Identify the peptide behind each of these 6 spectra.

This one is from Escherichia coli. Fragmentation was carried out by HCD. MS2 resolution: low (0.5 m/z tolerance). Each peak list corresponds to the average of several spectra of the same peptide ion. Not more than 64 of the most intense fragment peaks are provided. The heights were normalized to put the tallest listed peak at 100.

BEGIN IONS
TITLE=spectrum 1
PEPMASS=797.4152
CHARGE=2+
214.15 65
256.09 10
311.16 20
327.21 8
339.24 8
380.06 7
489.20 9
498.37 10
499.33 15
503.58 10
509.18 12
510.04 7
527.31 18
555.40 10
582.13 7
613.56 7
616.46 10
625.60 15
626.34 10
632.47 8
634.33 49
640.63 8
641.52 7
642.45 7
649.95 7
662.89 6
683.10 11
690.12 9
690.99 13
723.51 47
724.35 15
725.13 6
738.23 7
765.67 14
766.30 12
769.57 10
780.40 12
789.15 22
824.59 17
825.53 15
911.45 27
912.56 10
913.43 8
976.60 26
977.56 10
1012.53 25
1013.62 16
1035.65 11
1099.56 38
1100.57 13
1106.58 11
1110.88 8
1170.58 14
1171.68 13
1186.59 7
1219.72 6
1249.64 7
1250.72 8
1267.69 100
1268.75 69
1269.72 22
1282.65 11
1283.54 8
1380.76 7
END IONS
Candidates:
#1 VNLPASTSTPQPRPE, probability 99%
Chemical formula: C68H112N20O24
Share of listed intensity explained: 56%
Protein match: Biopolymer transport protein ExbD (exbD, P0ABV2)
Order taken from the database: V1-N2, P12-E15
Peak identities:
- b2, 214.15
- b3, 327.21
- y4, 498.37
- y5, 626.34
- y12^2+, 634.33
- y13^2+, 690.99
- y6, 723.51
- y6 M+1, 724.35
- y7, 824.59
- y8, 911.45
- y8 M+1, 912.56
- y9, 1012.53
- y9 M+1, 1013.62
- y10, 1099.56
- y10 M+1, 1100.57
- y11, 1170.58
- y11 M+1, 1171.68
- y12-18, 1249.64
- y12-17, 1250.72
- y12, 1267.69
- y12 M+1, 1268.75
- y13, 1380.76

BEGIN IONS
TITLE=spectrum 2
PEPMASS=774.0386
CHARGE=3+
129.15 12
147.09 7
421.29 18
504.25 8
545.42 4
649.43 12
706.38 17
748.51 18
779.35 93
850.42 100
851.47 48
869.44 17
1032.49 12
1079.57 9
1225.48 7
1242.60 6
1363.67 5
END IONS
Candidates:
#1 VEPLPLVGEGSDNYAGDEMVTK, probability 90%
Chemical formula: C100H158N24O37S
Share of listed intensity explained: 82%
Order taken from the database: V1-L6, G8-S11, D12-Y14, G16-T21
Peak identities:
- y1-18, 129.15
- y1, 147.09
- b4-18, 421.29
- b6, 649.43
- b7, 748.51
- y7, 779.35
- y8, 850.42
- y8 M+1, 851.47
- y11-17, 1225.48
- y11, 1242.60

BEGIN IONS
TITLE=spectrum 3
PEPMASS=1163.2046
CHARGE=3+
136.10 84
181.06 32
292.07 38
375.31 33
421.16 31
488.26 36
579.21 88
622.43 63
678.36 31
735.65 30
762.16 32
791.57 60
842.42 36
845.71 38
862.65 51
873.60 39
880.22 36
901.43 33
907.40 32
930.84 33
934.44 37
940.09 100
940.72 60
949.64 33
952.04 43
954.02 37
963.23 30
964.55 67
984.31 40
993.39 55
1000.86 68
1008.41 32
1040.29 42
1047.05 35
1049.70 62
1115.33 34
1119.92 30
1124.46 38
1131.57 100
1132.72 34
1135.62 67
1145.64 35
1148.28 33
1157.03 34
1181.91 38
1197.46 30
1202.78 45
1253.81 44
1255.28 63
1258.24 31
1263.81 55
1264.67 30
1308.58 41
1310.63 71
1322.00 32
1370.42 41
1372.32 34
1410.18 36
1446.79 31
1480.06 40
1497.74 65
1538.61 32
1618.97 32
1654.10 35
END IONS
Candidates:
#1 YQEGSVQTDVLHN[Deamidated]VSFSVGEGEMMAIVGSSGSGK, probability 90%
Chemical formula: C147H231N39O55S2
Share of listed intensity explained: 22%
Protein match: Lipoprotein-releasing system ATP-binding protein LolD (lolD, P75957)
Order taken from the database: Y1-Q2, G4-E20, G28-K34
Peak identities:
- imm Y, 136.10
- b2, 292.07
- b3, 421.16
- y7, 579.21
- y8, 678.36
- y9, 791.57
- y10, 862.65
- y11, 993.39
- b9 or y21^2+, 1008.41
- y12, 1124.46
- y13, 1253.81
- y14, 1310.63

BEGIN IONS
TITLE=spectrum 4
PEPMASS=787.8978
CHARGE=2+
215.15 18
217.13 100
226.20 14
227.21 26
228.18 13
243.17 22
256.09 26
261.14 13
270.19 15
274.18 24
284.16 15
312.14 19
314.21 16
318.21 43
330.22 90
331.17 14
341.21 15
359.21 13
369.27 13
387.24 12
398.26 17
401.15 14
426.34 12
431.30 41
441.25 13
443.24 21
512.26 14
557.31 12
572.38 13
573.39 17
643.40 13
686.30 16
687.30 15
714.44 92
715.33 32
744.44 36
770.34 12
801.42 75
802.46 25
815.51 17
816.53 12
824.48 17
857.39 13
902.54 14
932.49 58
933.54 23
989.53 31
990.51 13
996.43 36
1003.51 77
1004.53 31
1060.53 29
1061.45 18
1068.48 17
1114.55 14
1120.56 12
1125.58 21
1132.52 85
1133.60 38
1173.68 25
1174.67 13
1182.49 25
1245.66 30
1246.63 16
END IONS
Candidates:
#1 SELLEAMSPWLGGGK, probability 99%
Chemical formula: C70H111N17O22S
Share of listed intensity explained: 59%
Protein match: Cysteine desulfurase CsdA (csdA, Q46925)
Order taken from the database: P9-W10, G13-K15
Peak identities:
- b2, 217.13
- y3-18, 243.17
- y3, 261.14
- b3-18, 312.14
- y4, 318.21
- b3, 330.22
- y5, 431.30
- b4, 443.24
- b5, 572.38
- b6, 643.40
- y7, 714.44
- y7 M+1, 715.33
- y14^2+, 744.44
- y8, 801.42
- y8 M+1, 802.46
- y9, 932.49
- y9 M+1, 933.54
- y10, 1003.51
- y10 M+1, 1004.53
- y11-18, 1114.55
- y11, 1132.52
- y11 M+1, 1133.60
- y12, 1245.66
- y12 M+1, 1246.63

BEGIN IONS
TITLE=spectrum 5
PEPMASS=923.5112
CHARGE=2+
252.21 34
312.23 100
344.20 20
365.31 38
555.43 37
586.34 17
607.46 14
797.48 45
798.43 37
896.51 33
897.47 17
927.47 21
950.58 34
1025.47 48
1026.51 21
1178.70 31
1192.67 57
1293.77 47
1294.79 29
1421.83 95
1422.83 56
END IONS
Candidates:
#1 VPDIGADEVEITEIL[Label:13C(6)]VK, probability 99%
Chemical formula: C76[13C]6H138N18O29
Share of listed intensity explained: 73%
Protein match: Dihydrolipoyllysine-residue acetyltransferase component of pyruvate dehydrogenase complex (aceF, P06959)
Order taken from the database: V1-D3, G5-A6, I11-T12, E13-I14, L15-K17
Peak identities:
- b3, 312.23
- y3, 365.31
- y5, 607.46
- b8, 797.48
- b9, 896.51
- b9 M+1, 897.47
- y8, 950.58
- b10, 1025.47
- b10 M+1, 1026.51
- y10, 1178.70
- y11, 1293.77
- y11 M+1, 1294.79
- y13, 1421.83
- y13 M+1, 1422.83

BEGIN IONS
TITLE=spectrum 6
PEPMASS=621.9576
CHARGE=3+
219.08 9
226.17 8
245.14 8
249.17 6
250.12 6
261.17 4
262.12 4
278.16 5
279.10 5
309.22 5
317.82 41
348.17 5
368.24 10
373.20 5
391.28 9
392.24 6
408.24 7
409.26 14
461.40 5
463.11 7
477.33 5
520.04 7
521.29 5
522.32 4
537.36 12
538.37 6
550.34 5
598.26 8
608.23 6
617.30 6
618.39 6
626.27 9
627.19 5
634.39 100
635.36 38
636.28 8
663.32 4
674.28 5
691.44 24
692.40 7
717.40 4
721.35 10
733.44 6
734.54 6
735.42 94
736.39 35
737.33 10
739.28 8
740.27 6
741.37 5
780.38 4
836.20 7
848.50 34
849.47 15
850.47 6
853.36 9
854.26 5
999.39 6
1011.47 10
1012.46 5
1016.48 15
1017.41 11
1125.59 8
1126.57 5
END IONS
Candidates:
#1 SMEDYINYITPQFSR, probability 99%
Chemical formula: C83H122N20O27S
Share of listed intensity explained: 74%
Protein match: Probable phosphoribulokinase (prkB, P0AEX5)
Order taken from the database: S1-M2, S14-R15
Peak identities:
- b2, 219.08
- y2-17, 245.14
- y2, 262.12
- y5^2+, 317.82
- b3, 348.17
- y6^2+, 368.24
- y3-18, 391.28
- y3, 409.26
- b4, 463.11
- y4, 537.36
- a5, 598.26
- b5-18, 608.23
- y5-17, 617.30
- b5, 626.27
- b5 M+1, 627.19
- y5, 634.39
- y5 M+1, 635.36
- y6-18, 717.40
- b6-18, 721.35
- y6, 735.42
- y6 M+1, 736.39
- b6, 739.28
- y7, 848.50
- y7 M+1, 849.47
- b7, 853.36
- b7 M+1, 854.26
- b8-17, 999.39
- y8, 1011.47
- y8 M+1, 1012.46
- b8, 1016.48
- b8 M+1, 1017.41
- y9, 1125.59
- y9 M+1, 1126.57